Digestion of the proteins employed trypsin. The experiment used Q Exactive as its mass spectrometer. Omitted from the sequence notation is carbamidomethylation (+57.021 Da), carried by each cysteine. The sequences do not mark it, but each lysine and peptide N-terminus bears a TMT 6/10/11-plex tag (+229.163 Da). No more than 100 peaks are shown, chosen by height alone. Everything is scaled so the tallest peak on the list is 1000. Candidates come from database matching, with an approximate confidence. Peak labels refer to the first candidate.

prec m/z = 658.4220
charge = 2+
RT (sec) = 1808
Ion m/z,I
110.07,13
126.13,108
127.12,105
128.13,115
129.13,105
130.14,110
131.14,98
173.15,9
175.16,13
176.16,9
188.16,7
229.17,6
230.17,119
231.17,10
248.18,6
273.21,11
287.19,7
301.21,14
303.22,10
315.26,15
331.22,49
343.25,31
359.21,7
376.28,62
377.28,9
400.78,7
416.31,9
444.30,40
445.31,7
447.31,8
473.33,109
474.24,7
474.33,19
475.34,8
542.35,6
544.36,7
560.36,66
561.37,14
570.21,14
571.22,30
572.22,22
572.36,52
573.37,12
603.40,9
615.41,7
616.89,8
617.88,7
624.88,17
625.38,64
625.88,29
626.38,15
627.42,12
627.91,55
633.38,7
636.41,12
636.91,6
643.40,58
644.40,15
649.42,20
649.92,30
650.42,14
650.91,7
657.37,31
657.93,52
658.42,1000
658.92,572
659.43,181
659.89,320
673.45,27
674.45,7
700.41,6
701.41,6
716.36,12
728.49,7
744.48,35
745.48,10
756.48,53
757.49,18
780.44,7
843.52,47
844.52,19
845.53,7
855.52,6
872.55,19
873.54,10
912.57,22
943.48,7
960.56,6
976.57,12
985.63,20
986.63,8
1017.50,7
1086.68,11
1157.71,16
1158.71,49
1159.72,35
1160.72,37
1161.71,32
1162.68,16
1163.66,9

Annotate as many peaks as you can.
376.28 -> y1 +K; 473.33 -> y2 +P; 560.36 -> y3 +S; 673.45 -> y4 +I; 744.48 -> y5 +A; 872.55 -> y6 +Q; 985.63 -> y7 +L; 331.22 -> b1 +T; 444.30 -> b2 +L; 572.36 -> b3 +Q; 643.40 -> b4 +A; 756.48 -> b5 +I; 843.52 -> b6 +S; 542.35 -> y3-H2O; 855.52 -> y6-NH3; 303.22 -> a1; 416.31 -> a2; 544.36 -> a3; 615.41 -> a4; 728.49 -> a5; 649.42 -> parent-H2O++; 658.42 -> parent++; 230.17 -> intact tag; 126.13 -> reporter ion; 127.12 -> reporter ion; 128.13 -> reporter ion; 129.13 -> reporter ion; 130.14 -> reporter ion; 131.14 -> reporter ion; 231.17 -> intact tag M+1; 377.28 -> y1 M+1; 445.31 -> b2 M+1; 474.33 -> y2 M+1; 561.37 -> y3 M+1; 573.37 -> b3 M+1; 644.40 -> b4 M+1; 649.92 -> parent-H2O++ M+1; 650.42 -> parent-H2O++ M+2; 658.92 -> parent++ M+1; 659.43 -> parent++ M+2; 674.45 -> y4 M+1; 745.48 -> y5 M+1; 757.49 -> b5 M+1; 844.52 -> b6 M+1; 873.54 -> y6 M+1; 986.63 -> y7 M+1

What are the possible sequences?
1. TLQAISPK (high, 99%)

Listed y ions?
y1, y2, y3, y4, y5, y6 and y7.